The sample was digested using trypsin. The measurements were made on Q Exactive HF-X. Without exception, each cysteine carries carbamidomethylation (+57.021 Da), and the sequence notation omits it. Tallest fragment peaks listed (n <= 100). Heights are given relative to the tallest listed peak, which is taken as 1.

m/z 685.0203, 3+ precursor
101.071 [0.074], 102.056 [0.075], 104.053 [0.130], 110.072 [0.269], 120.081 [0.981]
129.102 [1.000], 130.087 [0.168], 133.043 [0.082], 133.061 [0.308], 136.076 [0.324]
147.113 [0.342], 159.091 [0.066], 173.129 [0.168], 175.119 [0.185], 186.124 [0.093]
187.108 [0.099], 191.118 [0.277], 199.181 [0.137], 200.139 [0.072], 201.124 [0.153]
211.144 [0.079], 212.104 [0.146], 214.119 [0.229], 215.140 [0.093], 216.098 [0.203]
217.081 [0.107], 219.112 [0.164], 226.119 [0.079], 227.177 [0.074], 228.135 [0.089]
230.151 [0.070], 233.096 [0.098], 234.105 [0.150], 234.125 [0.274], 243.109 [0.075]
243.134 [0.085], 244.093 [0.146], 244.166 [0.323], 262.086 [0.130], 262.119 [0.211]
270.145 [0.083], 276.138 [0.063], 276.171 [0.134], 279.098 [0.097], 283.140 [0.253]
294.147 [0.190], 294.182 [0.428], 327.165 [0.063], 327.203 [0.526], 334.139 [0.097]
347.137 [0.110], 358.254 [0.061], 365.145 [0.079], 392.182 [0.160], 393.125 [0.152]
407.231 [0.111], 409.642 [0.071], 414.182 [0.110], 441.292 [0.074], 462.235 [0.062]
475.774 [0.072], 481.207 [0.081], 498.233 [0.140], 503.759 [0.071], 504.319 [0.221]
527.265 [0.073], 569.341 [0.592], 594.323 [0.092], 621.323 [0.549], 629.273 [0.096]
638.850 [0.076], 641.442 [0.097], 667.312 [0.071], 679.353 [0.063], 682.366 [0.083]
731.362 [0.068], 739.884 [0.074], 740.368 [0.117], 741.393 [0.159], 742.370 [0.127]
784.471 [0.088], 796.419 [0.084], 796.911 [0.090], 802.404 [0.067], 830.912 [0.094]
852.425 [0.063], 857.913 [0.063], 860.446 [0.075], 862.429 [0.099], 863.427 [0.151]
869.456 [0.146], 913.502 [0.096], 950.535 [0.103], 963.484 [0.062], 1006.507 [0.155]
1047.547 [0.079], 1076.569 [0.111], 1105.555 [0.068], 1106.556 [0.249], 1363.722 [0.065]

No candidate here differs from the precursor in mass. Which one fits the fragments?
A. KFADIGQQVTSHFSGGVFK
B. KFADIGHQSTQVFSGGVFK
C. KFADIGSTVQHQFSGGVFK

C, i.e. KFADIGSTVQHQFSGGVFK. In terms of matched b and y ions, the counts are 10 for A, 10 for B and 14 for C.

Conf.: 99%
Matched peaks:
101.07	immonium Q
110.07	immonium H
120.08	immonium F
129.10	y1-H2O
130.09	y1-NH3
147.11	y1
214.12	int GGV
276.17	b2
294.18	y2
334.14	int FAD
462.24	b4
503.76	y9^2+
594.32	y6
679.35	precursor-NH3^3+
731.36	y14-NH3^2+
739.88	y14^2+
741.39	y7
796.42	y15^2+
802.40	b15^2+
830.91	b16^2+
852.43	y8-NH3
869.46	y8
1006.51	y9
1047.55	b10